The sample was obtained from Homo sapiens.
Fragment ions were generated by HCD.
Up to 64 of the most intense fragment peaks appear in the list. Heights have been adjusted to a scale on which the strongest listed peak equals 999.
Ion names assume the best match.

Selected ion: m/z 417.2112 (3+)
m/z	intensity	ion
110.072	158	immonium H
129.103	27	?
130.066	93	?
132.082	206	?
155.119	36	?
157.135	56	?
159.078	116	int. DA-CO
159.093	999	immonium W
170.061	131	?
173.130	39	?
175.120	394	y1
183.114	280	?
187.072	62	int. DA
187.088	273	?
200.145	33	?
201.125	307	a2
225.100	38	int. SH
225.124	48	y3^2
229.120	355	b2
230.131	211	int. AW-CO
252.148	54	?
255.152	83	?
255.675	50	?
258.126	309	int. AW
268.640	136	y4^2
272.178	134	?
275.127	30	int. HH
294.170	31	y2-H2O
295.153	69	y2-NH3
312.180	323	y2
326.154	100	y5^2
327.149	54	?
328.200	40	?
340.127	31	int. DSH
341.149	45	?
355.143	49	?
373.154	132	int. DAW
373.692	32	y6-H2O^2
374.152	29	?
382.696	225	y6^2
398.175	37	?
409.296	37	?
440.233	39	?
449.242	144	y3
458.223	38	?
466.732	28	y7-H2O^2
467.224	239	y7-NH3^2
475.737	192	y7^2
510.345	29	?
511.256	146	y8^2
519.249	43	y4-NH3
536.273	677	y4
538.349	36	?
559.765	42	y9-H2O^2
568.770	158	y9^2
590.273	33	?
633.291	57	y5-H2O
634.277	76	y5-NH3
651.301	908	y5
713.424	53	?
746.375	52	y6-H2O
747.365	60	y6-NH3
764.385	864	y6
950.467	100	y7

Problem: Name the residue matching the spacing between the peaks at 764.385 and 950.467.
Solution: The spacing comes out at 186.082. That corresponds to tryptophan (W), residue mass 186.079.

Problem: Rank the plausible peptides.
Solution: LDAWLDSHHR (confidence 99%)